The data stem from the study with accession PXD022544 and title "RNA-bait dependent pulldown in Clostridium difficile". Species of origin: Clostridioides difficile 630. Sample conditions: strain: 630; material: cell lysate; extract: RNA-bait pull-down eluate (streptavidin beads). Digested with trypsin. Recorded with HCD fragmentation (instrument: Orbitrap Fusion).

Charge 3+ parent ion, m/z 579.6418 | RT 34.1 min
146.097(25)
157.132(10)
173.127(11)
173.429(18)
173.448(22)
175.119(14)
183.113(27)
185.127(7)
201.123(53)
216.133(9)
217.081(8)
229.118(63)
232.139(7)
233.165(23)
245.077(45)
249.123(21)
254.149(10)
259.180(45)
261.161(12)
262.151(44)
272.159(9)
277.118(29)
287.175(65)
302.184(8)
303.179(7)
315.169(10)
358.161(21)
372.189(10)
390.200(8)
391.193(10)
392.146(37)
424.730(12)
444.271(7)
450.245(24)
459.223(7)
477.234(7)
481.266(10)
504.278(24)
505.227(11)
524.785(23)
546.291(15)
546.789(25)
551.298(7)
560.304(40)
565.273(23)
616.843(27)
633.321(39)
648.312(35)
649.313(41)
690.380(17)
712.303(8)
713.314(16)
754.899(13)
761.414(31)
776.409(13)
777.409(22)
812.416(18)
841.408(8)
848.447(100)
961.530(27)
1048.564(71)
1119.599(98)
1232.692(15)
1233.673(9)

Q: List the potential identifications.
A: LDEFIASISKEIESR
Match probability: 99%
Alternative assignments: none in contention

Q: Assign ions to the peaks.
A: [(157.132, "internal-IA-28"), (175.119, "y1"), (185.127, "internal-IA"), (201.123, "a2"), (216.133, "internal-SK"), (217.081, "internal-ES"), (229.118, "b2"), (233.165, "internal-FI-28"), (245.077, "internal-DE"), (249.123, "internal-EF-28"), (254.149, "internal-IAS-18"), (261.161, "internal-FI"), (262.151, "y2"), (272.159, "internal-IAS"), (277.118, "internal-EF"), (358.161, "b3"), (372.189, "internal-EFI-18"), (390.200, "internal-EFI"), (391.193, "y3"), (392.146, "internal-DEF"), (424.730, "y7^2+"), (477.234, "a4"), (481.266, "y8^2+"), (504.278, "y4"), (505.227, "b4"), (524.785, "y9^2+"), (551.298, "y10-18^2+"), (560.304, "y10^2+"), (616.843, "y11^2+"), (633.321, "y5"), (690.380, "y12^2+"), (754.899, "y13^2+"), (761.414, "y6"), (812.416, "y14^2+"), (848.447, "y7"), (961.530, "y8"), (1048.564, "y9"), (1119.599, "y10"), (1232.692, "y11")]

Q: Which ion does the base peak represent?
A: Peak at m/z 848.447, assigned y7: the last 7 residues (SKEIESR), charge 1+.

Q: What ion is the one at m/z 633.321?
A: m/z 633.321 corresponds to y5, i.e. the last 5 residues (EIESR), charge 1+.

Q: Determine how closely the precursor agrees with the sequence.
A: The m/z calculates to 579.6404, so the error is +2.5 ppm.